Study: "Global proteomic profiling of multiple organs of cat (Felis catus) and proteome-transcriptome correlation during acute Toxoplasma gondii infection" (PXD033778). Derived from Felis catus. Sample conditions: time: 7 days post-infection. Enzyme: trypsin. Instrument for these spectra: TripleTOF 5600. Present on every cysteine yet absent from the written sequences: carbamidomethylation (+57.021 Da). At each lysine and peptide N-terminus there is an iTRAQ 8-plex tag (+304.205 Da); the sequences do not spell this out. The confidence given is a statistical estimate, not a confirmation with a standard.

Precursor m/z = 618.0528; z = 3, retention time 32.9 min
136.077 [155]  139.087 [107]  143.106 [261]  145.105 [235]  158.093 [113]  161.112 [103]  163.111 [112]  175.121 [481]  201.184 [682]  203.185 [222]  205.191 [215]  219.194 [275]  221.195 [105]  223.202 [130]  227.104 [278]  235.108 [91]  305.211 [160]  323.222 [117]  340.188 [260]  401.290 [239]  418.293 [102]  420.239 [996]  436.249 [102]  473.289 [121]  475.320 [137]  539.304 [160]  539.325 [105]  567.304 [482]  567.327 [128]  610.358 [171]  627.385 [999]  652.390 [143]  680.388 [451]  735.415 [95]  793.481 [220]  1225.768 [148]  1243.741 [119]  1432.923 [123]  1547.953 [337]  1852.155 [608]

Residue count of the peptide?
Residue count: 10.

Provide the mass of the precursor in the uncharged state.
That works out to 1851.137 Da: (m/z − 1.00728) × 3.

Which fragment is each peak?
y(1) (175.12), y(3) (401.29), y(5) (627.39), y(9) (1432.92), b(1) (420.24), b(2) (567.30), b(3) (680.39), b(4) (793.48), b(5) (1225.77), y(1)-NH3 (158.09), y(5)-NH3 (610.36), b(8)-NH3 (1547.95), a(2) (539.30), a(3) (652.39), parent (1852.16), internal-PE (227.10), internal-PEL (340.19), cleaved tag (305.21)

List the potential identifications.
DFLLKPELLR (high, 99%)

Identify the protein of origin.
RNA helicase (DDX39A, A0ABI8ARU5), residues 95 to 104; the same sequence is also encoded elsewhere (other genes: 1).

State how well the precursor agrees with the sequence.
Computed m/z 618.0554, giving -4.2 ppm error.

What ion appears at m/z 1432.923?
You are looking at y(9) at m/z 1432.923, which corresponds to the last 9 residues (FLLKPELLR), charge 1+.